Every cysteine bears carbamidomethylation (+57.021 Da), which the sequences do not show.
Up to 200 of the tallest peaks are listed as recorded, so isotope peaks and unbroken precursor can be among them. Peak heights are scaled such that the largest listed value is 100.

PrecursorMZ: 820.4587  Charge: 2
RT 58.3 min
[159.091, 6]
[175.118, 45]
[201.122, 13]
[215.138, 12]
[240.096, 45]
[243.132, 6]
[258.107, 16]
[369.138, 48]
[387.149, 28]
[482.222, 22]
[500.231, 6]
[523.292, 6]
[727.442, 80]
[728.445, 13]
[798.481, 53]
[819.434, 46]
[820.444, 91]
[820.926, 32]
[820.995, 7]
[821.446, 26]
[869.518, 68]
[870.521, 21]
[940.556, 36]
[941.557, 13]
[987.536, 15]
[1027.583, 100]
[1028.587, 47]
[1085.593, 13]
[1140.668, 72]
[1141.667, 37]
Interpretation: EQEILSAAAPLIQTR - 0.99
Calculated monoisotopic mass: 1638.8941 Da; Error: +5.3 ppm; Intensity explained: 76%; Cleavages seen: 9 of 14; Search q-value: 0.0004; Measured neutral mass: 1638.903 Da
Marked peaks: 175.118 -> y1 +R, 727.442 -> y6, 798.481 -> y7 +A, 869.518 -> y8 +A, 940.556 -> y9 +A, 1027.583 -> y10 +S, 1140.668 -> y11 +L, 258.107 -> b2 +EQ, 387.149 -> b3 +E, 500.231 -> b4 +I, 240.096 -> b2-H2O, 369.138 -> b3-H2O, 482.222 -> b4-H2O, 201.122 -> int(LS), 215.138 -> int(EI-CO), 243.132 -> int(EI), 728.445 -> y6 isotope, 870.521 -> y8 isotope, 941.557 -> y9 isotope, 1028.587 -> y10 isotope, 1141.667 -> y11 isotope

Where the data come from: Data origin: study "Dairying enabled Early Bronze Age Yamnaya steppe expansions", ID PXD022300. Recorded for this sample: organism: Homo sapiens; material: dental calculus (ancient). Digestion of the proteins employed trypsin. These spectra were measured on Q Exactive HF.